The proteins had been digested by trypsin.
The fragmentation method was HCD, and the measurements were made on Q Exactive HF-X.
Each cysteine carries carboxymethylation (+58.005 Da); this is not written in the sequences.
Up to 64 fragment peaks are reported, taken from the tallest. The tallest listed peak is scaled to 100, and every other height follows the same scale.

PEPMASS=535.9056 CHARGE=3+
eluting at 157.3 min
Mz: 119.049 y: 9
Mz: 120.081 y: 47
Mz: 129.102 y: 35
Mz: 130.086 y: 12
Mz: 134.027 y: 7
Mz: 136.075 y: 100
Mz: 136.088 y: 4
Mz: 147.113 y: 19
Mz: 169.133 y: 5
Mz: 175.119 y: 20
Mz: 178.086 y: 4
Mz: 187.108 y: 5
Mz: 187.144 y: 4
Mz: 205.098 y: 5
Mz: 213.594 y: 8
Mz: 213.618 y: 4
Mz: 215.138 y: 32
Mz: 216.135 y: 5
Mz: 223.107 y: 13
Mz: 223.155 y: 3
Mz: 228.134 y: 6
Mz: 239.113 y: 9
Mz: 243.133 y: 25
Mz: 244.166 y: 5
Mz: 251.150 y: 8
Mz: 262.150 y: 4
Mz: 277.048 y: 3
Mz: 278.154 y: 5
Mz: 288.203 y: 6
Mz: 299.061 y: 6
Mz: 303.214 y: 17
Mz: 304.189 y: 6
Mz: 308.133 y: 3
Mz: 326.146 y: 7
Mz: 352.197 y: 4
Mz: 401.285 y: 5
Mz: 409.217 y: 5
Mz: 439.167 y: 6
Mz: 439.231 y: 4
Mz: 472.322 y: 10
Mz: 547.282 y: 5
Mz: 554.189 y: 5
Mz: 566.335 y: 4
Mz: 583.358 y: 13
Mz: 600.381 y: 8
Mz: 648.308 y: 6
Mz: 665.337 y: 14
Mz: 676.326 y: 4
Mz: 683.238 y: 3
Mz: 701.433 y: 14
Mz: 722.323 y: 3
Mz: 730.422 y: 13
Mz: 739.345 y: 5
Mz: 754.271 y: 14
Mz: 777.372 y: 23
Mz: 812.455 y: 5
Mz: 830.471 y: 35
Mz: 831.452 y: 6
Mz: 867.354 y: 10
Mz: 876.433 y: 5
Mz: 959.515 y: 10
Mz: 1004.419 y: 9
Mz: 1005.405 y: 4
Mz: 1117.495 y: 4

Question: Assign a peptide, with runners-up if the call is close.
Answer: YSTHLHLAEDCMK
Reliability: confident
Could also be: -

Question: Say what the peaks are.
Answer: 129.10 -> y1-H2O | 130.09 -> y1-NH3 | 136.08 -> Imm-Y | 147.11 -> y1 | 223.11 -> a2 | 278.15 -> y2 | 308.13 -> internal STH-H2O | 326.15 -> internal STH | 352.20 -> internal THL | 439.17 -> y3 | 439.23 -> internal STHL | 554.19 -> y4 | 683.24 -> y5 | 739.35 -> b6 | 754.27 -> y6 | 867.35 -> y7 | 1004.42 -> y8 | 1117.50 -> y9
Apparently also in the isolation window: LEETQALLR, charge 2, m/z 536.80; its peaks: 175.12 -> y1 | 243.13 -> b2 | 288.20 -> y2 | 401.29 -> y3 | 472.32 -> y4 | 600.38 -> y5 | 701.43 -> y6 | 830.47 -> y7 | 959.52 -> y8